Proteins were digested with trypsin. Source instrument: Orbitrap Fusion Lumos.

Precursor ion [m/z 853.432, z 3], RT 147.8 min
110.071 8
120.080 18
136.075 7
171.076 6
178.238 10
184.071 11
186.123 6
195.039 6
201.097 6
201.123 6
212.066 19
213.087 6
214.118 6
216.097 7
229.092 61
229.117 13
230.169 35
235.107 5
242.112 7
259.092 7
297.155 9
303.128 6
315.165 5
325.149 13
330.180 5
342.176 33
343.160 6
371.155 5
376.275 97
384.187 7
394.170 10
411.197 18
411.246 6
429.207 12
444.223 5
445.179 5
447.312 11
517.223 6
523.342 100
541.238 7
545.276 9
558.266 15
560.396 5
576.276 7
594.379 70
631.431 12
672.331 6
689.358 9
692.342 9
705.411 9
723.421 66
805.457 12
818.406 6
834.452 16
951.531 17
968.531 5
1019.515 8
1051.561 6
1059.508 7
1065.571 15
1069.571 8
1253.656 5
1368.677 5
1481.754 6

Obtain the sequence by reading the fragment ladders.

The precursor, m/z 853.432 with charge state 3+, has neutral mass 2557.274 Da.

In the y series, reading runs from the C-terminus and begins at water plus a proton (19.018):
y1 376.275: +357.257 = K(+229.16)
y2 523.342: +147.067 = F
y3 594.379: +71.037 = A
y4 723.421: +129.042 = E
y6 951.531: +228.110 = a mass that would fit D + L/I, or E + V, or M + P
y7 1065.571: +114.040 = N
y9 1253.656: +188.085 = a mass that would fit S + T
y10 1368.677: +115.021 = D
y11 1481.754: +113.077 = L/I
Taking the last y ion from MH+ leaves 1076.53 = an unread stretch

b series read N-terminus first; origin at a proton (1.007):
b2 229.092: +228.085 = a mass that would fit M + P, or N + N
b3 342.176: +113.084 = L/I
b4 429.207: +87.031 = S
b5 576.276: +147.069 = F
b6 689.358: +113.082 = L/I
b7 818.406: +129.048 = E

Given the precursor mass, the b ion at 818.406 and the y ion at 1481.754 break bonds that are 259.13 apart: an unread stretch

Result: <228.085>LSFLE<259.13>LD<188.085>N<228.110>EAFK[TMT6plex], incomplete where a mass is shown. L = Leu or Ile.

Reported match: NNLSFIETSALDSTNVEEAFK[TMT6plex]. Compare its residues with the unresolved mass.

228.085 = NN (calculated 228.086)
259.13 = TSA (calculated 259.117)
188.085 = ST (calculated 188.080)
228.110 = VE (calculated 228.111)
Peptide mass: 2557.275 Da (calculated).

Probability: 99%
Peak assignments: 376.28 -> y1 +K[TMT6plex]; 523.34 -> y2 +F; 594.38 -> y3 +A; 723.42 -> y4 +E; 951.53 -> y6 +VE; 1065.57 -> y7 +N; 1253.66 -> y9 +ST; 1368.68 -> y10 +D; 1481.75 -> y11 +L; 229.09 -> b2 +NN; 342.18 -> b3 +L; 429.21 -> b4 +S; 576.28 -> b5 +F; 689.36 -> b6 +I; 818.41 -> b7 +E; 705.41 -> y4-H2O; 834.45 -> y5-H2O; 212.07 -> b2-NH3; 325.15 -> b3-NH3; 411.20 -> b4-H2O; 558.27 -> b5-H2O; 672.33 -> b6-NH3; 1059.51 -> b10-H2O; 201.10 -> a2; 186.12 -> internal-NV-CO; 201.12 -> internal-LS; 214.12 -> internal-NV; 216.10 -> internal-TN; 229.12 -> internal-LD; 235.11 -> internal-SF; 259.09 -> internal-EE; 297.16 -> internal-NLS-H2O; 303.13 -> internal-STN; 315.17 -> internal-NLS; 343.16 -> internal-NVE; 120.08 -> imm. F; 230.17 -> intact tag